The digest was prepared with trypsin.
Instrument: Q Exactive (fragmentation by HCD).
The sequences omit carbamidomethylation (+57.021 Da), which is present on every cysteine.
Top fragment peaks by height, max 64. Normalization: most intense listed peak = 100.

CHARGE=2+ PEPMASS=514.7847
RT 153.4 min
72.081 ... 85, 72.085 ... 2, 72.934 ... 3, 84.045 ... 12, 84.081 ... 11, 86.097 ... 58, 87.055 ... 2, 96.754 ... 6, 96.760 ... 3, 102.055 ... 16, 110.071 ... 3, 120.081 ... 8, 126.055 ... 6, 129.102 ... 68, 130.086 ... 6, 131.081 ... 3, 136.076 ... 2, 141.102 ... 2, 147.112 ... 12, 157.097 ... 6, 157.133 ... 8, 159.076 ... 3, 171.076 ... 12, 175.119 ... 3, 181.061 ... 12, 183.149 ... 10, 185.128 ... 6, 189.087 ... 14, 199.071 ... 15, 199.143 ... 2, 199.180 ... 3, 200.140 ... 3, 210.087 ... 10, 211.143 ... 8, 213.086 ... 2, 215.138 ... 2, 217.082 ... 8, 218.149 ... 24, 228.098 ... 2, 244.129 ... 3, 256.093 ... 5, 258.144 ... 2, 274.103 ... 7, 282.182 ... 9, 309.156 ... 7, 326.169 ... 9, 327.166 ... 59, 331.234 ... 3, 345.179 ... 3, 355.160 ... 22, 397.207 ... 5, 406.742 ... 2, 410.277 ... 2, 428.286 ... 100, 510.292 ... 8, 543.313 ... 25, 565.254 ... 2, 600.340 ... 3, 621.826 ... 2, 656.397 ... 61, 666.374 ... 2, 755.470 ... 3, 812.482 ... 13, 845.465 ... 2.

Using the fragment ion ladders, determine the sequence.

Given a precursor m/z of 514.7847 and a charge of 2+, the neutral mass equals 1027.555 Da.

y series | from C-terminus | start H2O + H+ (19.018):
y1 147.112: +128.094 = K
y2 218.149: +71.037 = A
y3 331.234: +113.085 = L/I
y4 428.286: +97.052 = P
y5 543.313: +115.027 = D
y6 656.397: +113.084 = L/I
y7 755.470: +99.073 = V
y8 812.482: +57.012 = G
End of the y ladder to MH+: 216.08 = maybe D + T, or E + S; order not shown

b-ion series, N-terminus onward, starting at 1.007 (a proton):
b2 217.082: +216.075 = maybe D + T, or E + S; order not shown
b3 274.103: +57.021 = G

So far the sequence reads <gap 216.075>GVLDPLAK, with masses in place of the unread parts. Each L may be isoleucine.

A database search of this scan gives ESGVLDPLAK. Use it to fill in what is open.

- ES: calculated 216.075, observed 216.075
Peptide mass: 1027.555 Da (calculated).

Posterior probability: 0.99
Peaks accounted for:
- 147.112: y1
- 218.149: y2
- 331.234: y3
- 428.286: y4
- 543.313: y5
- 656.397: y6
- 755.470: y7
- 812.482: y8
- 406.742: y8(2+)
- 217.082: b2
- 274.103: b3
- 129.102: y1-H2O
- 130.086: y1-NH3
- 200.140: y2-H2O
- 410.277: y4-H2O
- 199.071: b2-H2O
- 256.093: b3-H2O
- 355.160: b4-H2O
- 102.055: a1
- 189.087: a2
- 157.097: int(GV)
- 157.133: int(LA-CO)
- 183.149: int(PL-CO)
- 185.128: int(LA)
- 211.143: int(PL)
- 213.086: int(DP)
- 244.129: int(SGV)
- 282.182: int(PLA)
- 326.169: int(LDP)
- 397.207: int(DPLA)
- 72.081: imm V
- 84.045: imm E-H2O
- 84.081: imm K-NH3
- 86.097: imm L/I